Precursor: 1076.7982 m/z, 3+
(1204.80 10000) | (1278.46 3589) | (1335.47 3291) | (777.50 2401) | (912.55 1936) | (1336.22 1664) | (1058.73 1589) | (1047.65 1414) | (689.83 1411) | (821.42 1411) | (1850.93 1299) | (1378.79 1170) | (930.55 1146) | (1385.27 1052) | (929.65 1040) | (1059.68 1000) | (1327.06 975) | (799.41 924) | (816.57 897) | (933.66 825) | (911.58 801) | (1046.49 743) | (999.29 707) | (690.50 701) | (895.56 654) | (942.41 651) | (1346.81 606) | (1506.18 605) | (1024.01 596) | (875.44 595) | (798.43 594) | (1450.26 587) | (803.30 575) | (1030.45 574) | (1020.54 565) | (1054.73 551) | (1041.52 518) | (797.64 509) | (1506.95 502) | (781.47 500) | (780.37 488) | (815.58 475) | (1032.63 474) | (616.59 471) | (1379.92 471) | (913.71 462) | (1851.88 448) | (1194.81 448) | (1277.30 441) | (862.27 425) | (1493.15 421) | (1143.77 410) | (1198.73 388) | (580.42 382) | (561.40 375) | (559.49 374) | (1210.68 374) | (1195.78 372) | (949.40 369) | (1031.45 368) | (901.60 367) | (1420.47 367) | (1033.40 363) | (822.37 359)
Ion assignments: y8+ 933.66, y9+ 1047.65, y10+ 1210.68, y12+ 1378.79, y12++ 689.83, y17++ 999.29, y21++ 1204.80, y22++ 1278.46, y23++ 1335.47, y24++ 1385.27, b5+ 559.49, b7+ 821.42, b16+ 1850.93, b26++ 1506.18, y23-H2O++ or y23-NH3++ 1327.06, b7+ iso1 822.37, y12+ iso1 1379.92, b16+ iso1 1851.88
Call: LGC(+57.02)EVDFPEGQIC(+57.02)C(+57.02)GQPAYNSGYVH(+57.02)DAK, likely, 70% or LGC(+57.02)EVDFPEGQIC(+57.02)C(+57.02)GQPAYNSGYVHD(+57.02)AK, long shot, 20% or another sequence or form, long shot, 10%
Too few site-determining ions to place the modification firmly.
Source protein: Lactate utilization protein A (lutA, O07020) | Protein's organism: Bacillus subtilis | Neutral mass: 3227.373 Da

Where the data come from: Organism: Bacillus subtilis subsp. subtilis str. 168. Experimental condition: strain: 168 trp+; material: cells; extract: trypsin digest; method: LTQ Orbitrap Elite, CID. Protease used: trypsin. Frag. method: CID. MS2 resolution: low (0.5 m/z tolerance).